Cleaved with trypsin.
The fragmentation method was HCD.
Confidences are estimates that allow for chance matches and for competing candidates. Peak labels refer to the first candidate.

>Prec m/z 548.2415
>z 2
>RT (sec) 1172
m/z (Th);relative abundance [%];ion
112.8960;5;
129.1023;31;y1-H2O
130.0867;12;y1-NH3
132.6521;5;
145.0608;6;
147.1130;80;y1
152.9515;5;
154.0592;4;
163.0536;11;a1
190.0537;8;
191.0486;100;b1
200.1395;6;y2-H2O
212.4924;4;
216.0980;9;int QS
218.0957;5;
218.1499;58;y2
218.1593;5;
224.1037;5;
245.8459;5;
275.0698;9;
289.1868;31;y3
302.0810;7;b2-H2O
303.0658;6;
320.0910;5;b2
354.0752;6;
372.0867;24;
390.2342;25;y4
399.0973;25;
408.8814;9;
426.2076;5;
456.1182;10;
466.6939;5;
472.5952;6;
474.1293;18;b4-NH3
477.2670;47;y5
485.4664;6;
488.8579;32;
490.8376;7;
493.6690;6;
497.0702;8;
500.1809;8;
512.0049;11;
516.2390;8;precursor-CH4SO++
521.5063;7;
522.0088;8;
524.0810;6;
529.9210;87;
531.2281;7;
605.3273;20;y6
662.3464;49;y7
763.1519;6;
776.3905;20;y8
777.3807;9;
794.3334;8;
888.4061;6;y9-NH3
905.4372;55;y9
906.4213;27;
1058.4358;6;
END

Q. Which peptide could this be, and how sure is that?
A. [+43.0058]-M[+15.9949]ENGQSTAAK (99%)